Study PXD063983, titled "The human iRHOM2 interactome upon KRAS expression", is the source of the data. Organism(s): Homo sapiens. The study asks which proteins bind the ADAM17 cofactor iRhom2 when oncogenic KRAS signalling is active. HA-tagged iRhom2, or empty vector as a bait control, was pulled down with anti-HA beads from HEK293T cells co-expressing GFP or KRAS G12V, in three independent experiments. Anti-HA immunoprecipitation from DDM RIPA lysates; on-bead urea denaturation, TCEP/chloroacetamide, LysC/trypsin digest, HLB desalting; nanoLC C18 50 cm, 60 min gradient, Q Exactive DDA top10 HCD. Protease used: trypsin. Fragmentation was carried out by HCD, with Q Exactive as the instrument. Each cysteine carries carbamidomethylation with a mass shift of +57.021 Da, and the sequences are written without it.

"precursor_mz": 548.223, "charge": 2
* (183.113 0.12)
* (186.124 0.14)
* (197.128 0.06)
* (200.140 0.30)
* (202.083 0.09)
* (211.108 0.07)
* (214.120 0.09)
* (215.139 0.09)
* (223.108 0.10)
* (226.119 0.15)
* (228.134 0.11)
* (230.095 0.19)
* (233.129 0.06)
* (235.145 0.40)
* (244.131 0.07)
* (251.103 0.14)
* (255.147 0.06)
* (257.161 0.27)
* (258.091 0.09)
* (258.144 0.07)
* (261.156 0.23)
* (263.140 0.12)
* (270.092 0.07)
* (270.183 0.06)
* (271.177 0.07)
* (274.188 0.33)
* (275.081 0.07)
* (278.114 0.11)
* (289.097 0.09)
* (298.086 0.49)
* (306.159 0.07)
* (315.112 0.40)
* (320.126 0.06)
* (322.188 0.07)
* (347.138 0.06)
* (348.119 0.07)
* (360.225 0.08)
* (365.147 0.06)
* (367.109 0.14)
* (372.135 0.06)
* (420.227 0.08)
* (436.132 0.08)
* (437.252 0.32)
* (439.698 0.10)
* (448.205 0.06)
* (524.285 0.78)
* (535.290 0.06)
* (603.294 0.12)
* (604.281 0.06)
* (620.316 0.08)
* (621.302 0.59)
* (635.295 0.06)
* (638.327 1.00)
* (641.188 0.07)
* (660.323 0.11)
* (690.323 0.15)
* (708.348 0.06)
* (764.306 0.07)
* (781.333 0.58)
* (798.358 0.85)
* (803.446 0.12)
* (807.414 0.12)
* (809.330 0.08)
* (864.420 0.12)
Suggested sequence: unassigned